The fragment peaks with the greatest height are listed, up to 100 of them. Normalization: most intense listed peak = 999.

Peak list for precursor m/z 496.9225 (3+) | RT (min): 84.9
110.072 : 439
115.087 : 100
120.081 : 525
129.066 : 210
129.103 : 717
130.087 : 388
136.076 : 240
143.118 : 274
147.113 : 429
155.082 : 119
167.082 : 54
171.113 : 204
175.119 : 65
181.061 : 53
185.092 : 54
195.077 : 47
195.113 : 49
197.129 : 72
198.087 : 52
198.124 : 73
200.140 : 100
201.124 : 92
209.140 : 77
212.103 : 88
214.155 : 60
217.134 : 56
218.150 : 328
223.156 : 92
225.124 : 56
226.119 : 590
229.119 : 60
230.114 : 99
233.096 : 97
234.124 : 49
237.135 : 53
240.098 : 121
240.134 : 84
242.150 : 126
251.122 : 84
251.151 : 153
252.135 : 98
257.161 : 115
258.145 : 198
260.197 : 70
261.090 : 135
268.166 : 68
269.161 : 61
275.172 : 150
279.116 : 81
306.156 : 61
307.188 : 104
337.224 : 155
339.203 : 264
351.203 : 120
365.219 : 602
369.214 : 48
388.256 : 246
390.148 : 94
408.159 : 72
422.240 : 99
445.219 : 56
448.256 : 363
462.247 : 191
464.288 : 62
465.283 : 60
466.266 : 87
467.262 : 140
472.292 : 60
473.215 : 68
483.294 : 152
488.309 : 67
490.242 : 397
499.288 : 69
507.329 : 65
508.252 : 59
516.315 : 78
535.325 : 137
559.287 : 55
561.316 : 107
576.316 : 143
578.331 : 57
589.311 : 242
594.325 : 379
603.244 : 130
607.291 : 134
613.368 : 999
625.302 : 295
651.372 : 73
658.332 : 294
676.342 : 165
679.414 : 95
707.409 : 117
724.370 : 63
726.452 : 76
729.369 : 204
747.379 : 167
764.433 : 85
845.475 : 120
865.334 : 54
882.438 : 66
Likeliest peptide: EQLHVSAVEMFAK
Chance of being right: 0.99
Modified residues: none | Molecular formula: C66H105N17O20S | Monoisotopic mass: 1487.7442 Da | Error: +1.0 ppm | Explained intensity: 37% | From protein: Tetratricopeptide repeat protein 38 (Ttc38, A3KMP2) | Position in protein: 105-117 | Observed mass: 1487.746 Da | Order taken from the database: E1-H4, S6-A7, E9-M10
Ion assignments: 110.072 = Imm-H; 120.081 = Imm-F; 129.103 = y1-18; 130.087 = y1-17; 147.113 = y1; 200.140 = y2-18; 201.124 = y2-17; 218.150 = y2; 230.114 = a2; 240.098 = b2-18; 240.134 = int. VSA-18; 258.145 = int. VSA; 365.219 = y3; 390.148 = int. EMF-18; 408.159 = int. EMF; 490.242 = b4-18; 508.252 = b4; 589.311 = b5-18; 607.291 = y5-18; 625.302 = y5; 676.342 = b6-18; 724.370 = y6; 747.379 = b7-18; 882.438 = y8

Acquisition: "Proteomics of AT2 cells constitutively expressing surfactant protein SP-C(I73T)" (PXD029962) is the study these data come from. The sample was taken from Mus musculus. Conditions of this sample: strain: C57BL/6J; material: isolated lung alveolar type 2 cells; genotype: Sftpc I73T knock-in with Emc3 deletion in AT2 cells (I73T/CreERT;Emc3 flox/flox). The protease used was trypsin. Run on Q Exactive HF, fragmented with HCD.